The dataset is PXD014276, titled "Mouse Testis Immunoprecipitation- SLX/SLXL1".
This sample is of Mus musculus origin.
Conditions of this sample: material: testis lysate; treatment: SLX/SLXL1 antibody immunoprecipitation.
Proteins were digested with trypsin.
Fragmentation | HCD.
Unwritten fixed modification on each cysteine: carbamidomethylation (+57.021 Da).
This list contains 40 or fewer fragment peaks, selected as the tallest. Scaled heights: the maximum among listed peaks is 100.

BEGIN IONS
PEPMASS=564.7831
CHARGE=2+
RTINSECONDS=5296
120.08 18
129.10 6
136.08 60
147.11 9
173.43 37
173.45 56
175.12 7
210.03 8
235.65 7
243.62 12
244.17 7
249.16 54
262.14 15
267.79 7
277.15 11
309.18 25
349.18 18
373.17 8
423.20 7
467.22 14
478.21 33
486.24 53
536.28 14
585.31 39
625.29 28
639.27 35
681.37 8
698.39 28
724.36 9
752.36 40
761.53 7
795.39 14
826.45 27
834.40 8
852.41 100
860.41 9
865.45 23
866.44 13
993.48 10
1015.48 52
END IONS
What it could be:
1. IYGGLFSEDK [high]
Molecular formula: C52H77N11O17; Monoisotopic mass: 1127.5499 Da; Precursor error: +1.6 ppm; Share of listed intensity explained: 45%; Bond coverage: 7 of 9; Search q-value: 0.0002; Source protein: Serine/threonine-protein kinase 31 (Stk31, Q99MW1); Location: 84-93; Protein's organism: Mus musculus
Fragment assignments: 120.08 is immonium F; 129.10 is y1-H2O; 136.08 is immonium Y; 147.11 is y1; 249.16 is a2; 262.14 is y2; 277.15 is b2; 373.17 is y3-H2O; 478.21 is y4; 625.29 is y5; 795.39 is y7; 834.40 is y8-H2O; 852.41 is y8; 1015.48 is y9
Further peaks fit a co-eluting peptide: DTLHGDIIQLVHSSR, 3+, precursor 564.30. Ions: 175.12 is y1; 349.18 is y3; 467.22 is b4; 486.24 is y4; 585.31 is y5; 639.27 is b6; 698.39 is y6; 752.36 is b7; 826.45 is y7; 865.45 is b8